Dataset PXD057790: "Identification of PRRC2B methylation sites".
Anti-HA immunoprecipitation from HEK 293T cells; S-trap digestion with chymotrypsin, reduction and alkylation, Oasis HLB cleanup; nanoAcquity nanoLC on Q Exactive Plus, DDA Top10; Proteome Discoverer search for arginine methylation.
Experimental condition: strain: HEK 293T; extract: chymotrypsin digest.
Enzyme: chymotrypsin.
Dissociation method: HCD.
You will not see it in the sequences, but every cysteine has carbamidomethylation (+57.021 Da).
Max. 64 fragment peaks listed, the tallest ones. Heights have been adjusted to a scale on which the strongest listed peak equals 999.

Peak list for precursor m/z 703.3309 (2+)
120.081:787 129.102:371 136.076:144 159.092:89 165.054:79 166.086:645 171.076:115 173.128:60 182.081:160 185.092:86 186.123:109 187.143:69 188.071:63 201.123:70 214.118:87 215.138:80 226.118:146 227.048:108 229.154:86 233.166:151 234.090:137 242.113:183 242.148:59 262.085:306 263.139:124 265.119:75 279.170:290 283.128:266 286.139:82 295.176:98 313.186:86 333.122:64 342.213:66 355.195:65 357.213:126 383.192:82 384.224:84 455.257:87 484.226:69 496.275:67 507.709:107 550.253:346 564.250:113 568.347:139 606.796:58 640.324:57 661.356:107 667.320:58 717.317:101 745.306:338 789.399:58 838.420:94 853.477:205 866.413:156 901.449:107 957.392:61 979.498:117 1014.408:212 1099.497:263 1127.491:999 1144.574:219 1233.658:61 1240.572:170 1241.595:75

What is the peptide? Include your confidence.
TCAQFHPDGLIF
Probability: 99%

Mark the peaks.
120.081 (immonium F) | 166.086 (y1) | 234.090 (a2) | 262.085 (b2) | 279.170 (y2) | 286.139 (int. DGL) | 333.122 (b3) | 383.192 (int. PDGL) | 484.226 (int. AQFH) | 496.275 (int. PDGLI) | 507.709 (b9^2+) | 564.250 (b10^2+) | 661.356 (y6) | 717.317 (a6) | 745.306 (b6) | 957.392 (b8) | 1014.408 (b9) | 1099.497 (a10) | 1127.491 (b10) | 1144.574 (y10) | 1240.572 (b11)

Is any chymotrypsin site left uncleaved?
Cleavage was missed after F5 and L10, for a total of 2.